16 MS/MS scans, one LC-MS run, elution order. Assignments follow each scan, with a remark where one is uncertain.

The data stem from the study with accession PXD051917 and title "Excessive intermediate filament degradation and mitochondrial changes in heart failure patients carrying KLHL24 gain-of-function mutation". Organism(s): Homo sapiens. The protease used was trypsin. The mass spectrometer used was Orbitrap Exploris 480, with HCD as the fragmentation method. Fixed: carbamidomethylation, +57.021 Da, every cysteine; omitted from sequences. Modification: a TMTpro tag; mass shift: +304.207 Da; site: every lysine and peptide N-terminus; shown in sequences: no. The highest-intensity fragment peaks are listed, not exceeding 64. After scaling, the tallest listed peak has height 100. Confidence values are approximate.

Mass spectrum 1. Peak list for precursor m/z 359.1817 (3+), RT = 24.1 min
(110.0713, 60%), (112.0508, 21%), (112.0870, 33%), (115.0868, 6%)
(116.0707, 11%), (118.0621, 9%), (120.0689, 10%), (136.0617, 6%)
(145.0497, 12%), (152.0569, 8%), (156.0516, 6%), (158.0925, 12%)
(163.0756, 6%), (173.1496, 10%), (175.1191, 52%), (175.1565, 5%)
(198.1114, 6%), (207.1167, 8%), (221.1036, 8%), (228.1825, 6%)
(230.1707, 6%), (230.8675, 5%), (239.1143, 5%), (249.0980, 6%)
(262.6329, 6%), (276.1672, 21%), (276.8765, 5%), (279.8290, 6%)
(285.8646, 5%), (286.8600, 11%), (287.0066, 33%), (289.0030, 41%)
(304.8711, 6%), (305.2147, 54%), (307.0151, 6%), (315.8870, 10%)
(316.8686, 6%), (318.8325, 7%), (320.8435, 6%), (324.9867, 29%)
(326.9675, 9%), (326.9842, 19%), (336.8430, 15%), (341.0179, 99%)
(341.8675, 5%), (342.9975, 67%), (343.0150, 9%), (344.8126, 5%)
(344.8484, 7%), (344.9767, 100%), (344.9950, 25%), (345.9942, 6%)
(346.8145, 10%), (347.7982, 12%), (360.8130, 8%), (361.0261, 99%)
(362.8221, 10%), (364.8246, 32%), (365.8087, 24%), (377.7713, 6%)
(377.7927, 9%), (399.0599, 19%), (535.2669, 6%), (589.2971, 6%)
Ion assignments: none
Peptide call: unknown

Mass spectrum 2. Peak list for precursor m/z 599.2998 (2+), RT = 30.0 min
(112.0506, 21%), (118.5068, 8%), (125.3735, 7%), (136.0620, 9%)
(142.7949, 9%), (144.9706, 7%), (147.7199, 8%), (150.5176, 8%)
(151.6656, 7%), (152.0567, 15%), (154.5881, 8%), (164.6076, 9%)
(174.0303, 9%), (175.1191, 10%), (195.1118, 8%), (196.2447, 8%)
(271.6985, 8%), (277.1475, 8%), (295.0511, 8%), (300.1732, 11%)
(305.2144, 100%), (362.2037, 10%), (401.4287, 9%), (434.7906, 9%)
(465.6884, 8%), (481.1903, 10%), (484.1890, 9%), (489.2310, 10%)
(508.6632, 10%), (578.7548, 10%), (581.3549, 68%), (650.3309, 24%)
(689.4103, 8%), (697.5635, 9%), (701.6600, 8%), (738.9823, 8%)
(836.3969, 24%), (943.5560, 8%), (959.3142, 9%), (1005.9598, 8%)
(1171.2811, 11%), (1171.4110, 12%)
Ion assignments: none
Peptide call: unidentified

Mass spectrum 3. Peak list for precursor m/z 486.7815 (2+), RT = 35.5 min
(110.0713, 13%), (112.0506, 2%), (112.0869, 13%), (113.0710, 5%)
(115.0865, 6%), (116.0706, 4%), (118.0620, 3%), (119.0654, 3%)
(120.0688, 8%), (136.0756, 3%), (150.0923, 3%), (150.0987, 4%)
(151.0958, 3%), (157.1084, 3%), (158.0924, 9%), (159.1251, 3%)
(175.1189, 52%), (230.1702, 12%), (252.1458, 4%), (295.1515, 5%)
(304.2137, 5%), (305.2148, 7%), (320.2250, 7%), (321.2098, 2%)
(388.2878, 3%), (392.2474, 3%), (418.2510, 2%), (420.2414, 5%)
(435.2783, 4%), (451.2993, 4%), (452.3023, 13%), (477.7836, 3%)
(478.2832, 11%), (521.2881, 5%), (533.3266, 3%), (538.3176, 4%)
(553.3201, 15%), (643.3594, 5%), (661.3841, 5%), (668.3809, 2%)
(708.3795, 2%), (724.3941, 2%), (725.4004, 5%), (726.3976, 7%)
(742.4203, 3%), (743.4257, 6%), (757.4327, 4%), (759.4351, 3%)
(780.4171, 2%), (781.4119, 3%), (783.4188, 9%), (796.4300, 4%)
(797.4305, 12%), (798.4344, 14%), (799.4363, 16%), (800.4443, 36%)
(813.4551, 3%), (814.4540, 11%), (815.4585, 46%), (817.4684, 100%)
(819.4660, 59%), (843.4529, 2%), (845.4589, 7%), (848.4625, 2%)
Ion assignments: none
Peptide call: no peptide assigned

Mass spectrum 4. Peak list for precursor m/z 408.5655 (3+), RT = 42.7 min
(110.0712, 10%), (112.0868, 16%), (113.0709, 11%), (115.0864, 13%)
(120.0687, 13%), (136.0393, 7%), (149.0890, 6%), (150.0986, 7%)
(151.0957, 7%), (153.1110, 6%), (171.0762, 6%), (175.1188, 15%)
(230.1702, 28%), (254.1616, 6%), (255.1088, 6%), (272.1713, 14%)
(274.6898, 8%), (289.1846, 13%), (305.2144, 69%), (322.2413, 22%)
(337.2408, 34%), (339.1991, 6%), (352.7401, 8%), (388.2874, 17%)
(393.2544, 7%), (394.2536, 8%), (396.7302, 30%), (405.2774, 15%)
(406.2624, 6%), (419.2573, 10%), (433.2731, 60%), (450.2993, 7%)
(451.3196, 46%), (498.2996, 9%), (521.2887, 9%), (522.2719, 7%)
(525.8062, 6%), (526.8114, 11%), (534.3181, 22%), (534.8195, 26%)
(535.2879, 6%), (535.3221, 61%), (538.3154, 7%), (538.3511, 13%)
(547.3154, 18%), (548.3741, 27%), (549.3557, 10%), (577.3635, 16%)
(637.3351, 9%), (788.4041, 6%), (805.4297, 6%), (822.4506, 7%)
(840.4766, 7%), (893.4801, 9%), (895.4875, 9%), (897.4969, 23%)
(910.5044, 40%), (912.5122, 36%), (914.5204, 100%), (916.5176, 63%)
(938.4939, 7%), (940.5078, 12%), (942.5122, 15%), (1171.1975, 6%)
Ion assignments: none
Peptide call: unidentified

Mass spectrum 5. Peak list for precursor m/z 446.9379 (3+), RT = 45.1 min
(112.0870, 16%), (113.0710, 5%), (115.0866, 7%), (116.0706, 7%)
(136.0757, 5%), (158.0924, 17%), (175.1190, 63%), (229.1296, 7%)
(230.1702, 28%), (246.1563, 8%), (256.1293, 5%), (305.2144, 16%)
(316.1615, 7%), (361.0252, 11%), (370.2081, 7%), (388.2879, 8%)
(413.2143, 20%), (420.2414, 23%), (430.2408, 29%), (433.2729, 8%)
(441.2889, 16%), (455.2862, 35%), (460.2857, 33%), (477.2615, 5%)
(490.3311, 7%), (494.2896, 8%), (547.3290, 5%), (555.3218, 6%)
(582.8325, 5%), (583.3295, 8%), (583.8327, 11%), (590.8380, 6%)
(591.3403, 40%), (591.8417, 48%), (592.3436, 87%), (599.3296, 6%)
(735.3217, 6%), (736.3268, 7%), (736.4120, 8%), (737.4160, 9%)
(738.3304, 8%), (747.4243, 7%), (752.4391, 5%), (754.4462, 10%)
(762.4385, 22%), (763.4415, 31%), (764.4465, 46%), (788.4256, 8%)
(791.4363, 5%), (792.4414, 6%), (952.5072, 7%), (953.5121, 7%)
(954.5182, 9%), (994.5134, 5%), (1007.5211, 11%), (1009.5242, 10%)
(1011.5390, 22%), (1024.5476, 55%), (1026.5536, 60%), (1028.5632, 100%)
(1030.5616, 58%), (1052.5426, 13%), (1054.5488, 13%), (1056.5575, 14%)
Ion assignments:
175.1190	y1
455.2862	b3(2+)
460.2857	y6(2+)
430.2408	y4
420.2414	b1
413.2143	y4-NH3
158.0924	y1-NH3
112.0870	imm. R-NH3
305.2144	intact tag
246.1563	y2
316.1615	y3-NH3
229.1296	y2-NH3
256.1293	internal-PSA
477.2615	b2
547.3290	b5(2+)
Peptide call: DGKPSAR [75%]

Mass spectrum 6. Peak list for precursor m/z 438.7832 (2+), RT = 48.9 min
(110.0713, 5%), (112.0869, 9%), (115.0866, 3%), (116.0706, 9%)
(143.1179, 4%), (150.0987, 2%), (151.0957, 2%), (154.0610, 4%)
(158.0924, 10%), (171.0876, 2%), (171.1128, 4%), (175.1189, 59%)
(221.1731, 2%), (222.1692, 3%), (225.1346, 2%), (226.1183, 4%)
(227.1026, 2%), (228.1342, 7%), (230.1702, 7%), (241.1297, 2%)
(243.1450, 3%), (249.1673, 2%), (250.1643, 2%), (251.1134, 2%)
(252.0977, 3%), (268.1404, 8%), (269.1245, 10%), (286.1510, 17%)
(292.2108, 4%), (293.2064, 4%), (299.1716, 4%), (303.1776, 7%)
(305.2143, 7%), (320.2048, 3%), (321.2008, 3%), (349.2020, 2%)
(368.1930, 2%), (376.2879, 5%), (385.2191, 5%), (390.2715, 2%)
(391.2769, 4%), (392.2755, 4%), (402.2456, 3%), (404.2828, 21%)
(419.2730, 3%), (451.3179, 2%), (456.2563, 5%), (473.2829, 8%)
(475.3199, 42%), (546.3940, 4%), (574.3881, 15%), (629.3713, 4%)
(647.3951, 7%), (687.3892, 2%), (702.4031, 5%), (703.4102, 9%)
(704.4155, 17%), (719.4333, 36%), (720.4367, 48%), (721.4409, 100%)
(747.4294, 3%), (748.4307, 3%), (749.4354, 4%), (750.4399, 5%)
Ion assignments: none
Peptide call: none found

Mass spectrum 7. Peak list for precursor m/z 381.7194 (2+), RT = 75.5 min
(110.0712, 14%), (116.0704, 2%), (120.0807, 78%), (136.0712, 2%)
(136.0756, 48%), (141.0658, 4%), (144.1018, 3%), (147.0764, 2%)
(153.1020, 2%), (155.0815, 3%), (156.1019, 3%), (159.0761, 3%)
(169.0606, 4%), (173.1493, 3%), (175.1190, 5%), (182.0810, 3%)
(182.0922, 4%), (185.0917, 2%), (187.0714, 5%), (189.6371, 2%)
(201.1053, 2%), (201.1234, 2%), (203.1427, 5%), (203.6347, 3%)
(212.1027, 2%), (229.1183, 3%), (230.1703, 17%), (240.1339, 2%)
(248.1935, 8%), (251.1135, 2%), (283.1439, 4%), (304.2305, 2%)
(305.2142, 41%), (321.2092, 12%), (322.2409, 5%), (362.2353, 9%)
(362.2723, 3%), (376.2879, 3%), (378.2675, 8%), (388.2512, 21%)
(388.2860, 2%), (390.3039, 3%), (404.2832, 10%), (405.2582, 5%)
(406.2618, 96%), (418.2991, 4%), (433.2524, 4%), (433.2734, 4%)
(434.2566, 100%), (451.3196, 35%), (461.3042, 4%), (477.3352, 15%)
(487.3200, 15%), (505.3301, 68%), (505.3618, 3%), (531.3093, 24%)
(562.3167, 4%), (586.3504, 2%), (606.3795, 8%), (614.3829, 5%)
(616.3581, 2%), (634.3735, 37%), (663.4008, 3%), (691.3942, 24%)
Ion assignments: none
Peptide call: unassigned

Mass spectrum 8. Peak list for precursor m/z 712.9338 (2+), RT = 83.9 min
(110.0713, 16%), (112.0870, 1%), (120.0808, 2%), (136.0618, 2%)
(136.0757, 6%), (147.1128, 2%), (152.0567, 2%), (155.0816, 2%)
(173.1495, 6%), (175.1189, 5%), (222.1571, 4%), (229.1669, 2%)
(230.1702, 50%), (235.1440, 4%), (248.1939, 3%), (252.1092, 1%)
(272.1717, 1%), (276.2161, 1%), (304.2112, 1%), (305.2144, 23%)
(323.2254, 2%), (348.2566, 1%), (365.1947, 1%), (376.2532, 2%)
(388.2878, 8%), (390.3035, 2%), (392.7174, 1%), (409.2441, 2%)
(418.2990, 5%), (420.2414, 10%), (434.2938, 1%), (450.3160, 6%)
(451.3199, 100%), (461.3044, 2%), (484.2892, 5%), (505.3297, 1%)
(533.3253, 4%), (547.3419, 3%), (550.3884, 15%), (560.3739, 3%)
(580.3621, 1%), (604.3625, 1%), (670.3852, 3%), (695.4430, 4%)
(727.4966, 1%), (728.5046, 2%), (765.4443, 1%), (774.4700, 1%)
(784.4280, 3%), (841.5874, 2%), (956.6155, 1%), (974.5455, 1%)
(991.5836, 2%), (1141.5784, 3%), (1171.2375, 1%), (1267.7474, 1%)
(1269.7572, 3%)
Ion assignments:
451.3199	y1
305.2144	intact tag
418.2990	b1
547.3419	b2
390.3035	a1
434.2938	y1-NH3
765.4443	y4
774.4700	b4
580.3621	y2
974.5455	b6
Peptide call: IELNAEK [60%]; alternatively LELNAEK [10%]
Mass alone cannot separate the I and L versions.

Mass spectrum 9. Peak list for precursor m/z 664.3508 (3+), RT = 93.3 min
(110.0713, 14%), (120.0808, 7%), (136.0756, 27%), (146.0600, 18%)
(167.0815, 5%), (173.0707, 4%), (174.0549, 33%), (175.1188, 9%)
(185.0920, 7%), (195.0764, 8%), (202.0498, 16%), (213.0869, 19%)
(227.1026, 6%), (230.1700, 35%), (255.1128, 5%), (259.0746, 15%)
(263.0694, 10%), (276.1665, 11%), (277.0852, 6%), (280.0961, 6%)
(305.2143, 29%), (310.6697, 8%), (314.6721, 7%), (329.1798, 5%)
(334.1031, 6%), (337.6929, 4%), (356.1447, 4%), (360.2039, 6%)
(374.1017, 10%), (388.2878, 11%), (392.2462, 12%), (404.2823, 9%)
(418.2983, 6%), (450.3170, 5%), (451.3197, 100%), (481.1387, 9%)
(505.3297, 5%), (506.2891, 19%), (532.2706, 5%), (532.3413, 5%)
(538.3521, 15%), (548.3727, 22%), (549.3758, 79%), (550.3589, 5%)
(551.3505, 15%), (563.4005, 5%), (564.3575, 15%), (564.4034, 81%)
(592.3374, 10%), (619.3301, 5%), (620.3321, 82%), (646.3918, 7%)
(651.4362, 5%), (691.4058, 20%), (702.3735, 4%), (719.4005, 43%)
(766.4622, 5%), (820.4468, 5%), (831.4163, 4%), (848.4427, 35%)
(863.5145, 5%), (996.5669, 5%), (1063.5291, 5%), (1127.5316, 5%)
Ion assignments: none
Peptide call: unknown

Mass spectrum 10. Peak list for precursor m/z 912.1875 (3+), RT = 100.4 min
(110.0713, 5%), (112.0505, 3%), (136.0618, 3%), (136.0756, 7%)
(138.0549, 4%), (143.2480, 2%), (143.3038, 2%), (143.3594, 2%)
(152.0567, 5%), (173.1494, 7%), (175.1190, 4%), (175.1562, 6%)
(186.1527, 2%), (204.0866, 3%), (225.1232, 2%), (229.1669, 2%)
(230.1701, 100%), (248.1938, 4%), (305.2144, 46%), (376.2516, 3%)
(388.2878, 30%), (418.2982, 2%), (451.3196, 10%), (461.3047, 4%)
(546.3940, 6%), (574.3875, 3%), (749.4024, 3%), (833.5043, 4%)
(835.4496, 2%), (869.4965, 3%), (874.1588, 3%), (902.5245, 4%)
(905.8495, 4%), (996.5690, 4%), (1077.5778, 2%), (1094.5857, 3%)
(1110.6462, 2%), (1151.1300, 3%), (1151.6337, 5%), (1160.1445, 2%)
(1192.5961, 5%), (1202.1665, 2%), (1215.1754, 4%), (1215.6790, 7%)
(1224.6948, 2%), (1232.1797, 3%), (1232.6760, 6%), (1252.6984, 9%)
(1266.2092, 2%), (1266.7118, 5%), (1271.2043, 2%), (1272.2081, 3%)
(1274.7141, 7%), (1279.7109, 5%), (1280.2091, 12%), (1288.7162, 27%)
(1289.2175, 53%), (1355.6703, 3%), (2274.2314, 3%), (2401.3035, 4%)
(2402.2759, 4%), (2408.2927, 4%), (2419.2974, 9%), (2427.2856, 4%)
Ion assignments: none
Peptide call: no reliable match

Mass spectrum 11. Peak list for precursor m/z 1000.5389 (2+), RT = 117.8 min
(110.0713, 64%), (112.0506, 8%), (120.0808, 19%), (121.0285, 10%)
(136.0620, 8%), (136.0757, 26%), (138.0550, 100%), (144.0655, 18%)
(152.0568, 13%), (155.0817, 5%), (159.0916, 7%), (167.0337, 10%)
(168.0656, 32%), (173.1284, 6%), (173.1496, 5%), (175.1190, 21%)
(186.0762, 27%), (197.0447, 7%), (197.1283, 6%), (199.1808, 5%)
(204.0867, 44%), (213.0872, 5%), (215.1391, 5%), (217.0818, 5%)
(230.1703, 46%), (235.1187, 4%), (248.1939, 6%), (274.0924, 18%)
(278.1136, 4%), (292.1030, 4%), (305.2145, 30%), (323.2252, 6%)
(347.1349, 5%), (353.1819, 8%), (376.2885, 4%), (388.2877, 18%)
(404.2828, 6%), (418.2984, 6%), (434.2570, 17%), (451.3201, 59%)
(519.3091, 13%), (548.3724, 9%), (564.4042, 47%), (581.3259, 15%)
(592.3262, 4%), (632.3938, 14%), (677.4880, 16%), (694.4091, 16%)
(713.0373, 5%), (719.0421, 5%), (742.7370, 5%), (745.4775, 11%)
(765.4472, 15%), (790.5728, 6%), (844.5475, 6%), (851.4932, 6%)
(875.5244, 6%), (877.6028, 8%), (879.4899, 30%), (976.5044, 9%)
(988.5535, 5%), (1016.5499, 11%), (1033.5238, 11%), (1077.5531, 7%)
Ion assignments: none
Peptide call: no confident match

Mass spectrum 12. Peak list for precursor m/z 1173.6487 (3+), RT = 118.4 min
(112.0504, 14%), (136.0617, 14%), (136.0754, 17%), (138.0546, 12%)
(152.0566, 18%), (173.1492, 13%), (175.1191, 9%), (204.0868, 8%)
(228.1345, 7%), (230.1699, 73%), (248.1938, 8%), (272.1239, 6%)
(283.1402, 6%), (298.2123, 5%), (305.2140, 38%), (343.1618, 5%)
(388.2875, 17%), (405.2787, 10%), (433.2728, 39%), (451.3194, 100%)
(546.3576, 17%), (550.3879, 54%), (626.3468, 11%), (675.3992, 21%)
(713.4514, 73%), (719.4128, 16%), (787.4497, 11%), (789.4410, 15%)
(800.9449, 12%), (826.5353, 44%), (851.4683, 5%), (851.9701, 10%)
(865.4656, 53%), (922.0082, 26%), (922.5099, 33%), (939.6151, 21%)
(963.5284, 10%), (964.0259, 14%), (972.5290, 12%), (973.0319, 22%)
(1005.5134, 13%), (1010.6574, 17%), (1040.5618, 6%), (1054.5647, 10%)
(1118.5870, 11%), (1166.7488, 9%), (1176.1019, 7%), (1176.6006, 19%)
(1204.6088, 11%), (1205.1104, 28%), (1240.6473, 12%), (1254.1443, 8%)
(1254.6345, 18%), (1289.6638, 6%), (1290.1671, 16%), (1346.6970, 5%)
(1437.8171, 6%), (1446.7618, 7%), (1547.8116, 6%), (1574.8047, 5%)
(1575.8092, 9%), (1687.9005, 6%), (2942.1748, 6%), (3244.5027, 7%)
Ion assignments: none
Peptide call: none found

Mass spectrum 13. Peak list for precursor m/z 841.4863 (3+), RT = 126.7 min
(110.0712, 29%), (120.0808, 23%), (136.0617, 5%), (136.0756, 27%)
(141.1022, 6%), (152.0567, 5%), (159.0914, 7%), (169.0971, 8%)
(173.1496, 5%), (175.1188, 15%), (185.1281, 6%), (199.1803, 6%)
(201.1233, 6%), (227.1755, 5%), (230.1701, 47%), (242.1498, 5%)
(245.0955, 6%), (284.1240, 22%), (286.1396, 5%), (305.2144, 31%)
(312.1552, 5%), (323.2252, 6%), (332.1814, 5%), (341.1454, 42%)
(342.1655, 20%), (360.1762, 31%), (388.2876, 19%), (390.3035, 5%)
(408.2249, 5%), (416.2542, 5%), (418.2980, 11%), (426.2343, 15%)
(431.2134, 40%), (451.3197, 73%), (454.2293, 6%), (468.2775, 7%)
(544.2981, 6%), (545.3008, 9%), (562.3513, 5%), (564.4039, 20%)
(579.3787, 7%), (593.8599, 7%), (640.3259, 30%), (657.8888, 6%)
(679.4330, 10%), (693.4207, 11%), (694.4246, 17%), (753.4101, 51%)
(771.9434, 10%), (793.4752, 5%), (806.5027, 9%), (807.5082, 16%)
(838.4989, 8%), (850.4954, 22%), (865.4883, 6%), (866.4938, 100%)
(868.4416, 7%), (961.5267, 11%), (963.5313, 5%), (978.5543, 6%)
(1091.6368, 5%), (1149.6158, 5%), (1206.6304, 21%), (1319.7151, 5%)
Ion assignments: none
Peptide call: no confident match

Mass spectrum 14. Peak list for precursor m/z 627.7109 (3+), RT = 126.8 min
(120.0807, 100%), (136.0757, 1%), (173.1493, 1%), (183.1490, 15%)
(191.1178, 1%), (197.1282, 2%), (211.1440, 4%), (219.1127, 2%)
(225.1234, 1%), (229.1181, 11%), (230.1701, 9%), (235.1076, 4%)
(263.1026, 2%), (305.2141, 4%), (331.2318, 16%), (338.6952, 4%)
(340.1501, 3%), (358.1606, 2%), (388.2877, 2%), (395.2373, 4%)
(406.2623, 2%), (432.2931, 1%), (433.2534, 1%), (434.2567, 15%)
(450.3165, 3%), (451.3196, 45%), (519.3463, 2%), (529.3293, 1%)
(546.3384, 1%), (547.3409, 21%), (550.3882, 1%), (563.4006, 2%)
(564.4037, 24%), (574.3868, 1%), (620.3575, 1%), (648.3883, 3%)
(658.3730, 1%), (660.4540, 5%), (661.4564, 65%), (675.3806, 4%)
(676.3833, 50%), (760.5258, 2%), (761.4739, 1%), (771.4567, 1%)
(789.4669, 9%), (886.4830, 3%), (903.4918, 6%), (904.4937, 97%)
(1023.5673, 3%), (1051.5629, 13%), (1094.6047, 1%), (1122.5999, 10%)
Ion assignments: none
Peptide call: unknown
Seems to contain ions of: EIELDFAVPLK [z=3] - y1 451.3196, b2 547.3409, y2 564.4037, y3 661.4564, b3 676.3833, y4 760.5258, b4 789.4669, b5 904.4937, b6 1051.5629, b7 1122.5999

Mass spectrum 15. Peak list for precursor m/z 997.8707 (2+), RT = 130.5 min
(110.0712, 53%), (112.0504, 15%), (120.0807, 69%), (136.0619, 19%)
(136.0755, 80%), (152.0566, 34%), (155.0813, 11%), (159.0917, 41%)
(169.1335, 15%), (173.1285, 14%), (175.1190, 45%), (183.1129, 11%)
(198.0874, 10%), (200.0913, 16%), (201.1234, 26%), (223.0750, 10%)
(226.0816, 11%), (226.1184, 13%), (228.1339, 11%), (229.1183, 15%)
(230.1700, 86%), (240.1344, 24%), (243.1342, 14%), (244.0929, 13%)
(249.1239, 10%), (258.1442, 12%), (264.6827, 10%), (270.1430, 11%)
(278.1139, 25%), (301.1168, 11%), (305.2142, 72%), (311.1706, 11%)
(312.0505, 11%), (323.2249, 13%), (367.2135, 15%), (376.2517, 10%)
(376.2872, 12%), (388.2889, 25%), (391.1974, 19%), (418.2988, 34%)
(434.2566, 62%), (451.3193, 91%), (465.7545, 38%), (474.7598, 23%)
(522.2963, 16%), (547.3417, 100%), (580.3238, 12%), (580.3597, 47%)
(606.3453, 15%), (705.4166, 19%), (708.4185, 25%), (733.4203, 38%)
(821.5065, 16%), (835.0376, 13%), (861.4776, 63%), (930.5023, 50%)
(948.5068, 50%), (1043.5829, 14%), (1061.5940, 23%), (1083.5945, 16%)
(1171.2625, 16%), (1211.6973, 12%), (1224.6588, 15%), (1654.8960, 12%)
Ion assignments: none
Peptide call: none found

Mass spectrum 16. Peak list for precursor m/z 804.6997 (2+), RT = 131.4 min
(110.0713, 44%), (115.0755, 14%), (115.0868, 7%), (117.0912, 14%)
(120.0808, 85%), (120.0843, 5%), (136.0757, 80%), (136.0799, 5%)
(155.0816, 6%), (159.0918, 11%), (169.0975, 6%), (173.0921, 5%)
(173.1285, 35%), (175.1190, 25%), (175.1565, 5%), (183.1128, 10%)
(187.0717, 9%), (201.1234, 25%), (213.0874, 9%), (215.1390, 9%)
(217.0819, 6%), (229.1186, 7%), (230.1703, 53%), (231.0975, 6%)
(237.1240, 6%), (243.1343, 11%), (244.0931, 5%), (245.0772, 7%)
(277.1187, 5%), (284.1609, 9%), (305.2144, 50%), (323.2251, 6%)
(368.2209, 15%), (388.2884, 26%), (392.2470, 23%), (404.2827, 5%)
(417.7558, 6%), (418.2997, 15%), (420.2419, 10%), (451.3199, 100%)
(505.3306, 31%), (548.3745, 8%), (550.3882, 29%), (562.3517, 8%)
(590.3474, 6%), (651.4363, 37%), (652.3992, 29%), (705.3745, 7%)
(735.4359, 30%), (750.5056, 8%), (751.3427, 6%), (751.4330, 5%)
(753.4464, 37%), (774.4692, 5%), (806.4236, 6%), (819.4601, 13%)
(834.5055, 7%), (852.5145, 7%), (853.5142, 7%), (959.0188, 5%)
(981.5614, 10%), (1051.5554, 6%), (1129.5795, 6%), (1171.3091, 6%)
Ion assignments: none
Peptide call: not identified
Seems to contain ions of: SIFTVEGAEKEDEGVYTVTVK [z=4] - y1 451.3199, b2 505.3306, y2 550.3882, y3 651.4363, b3 652.3992, y4 750.5056, b4 753.4464, b5 852.5145, b6 981.5614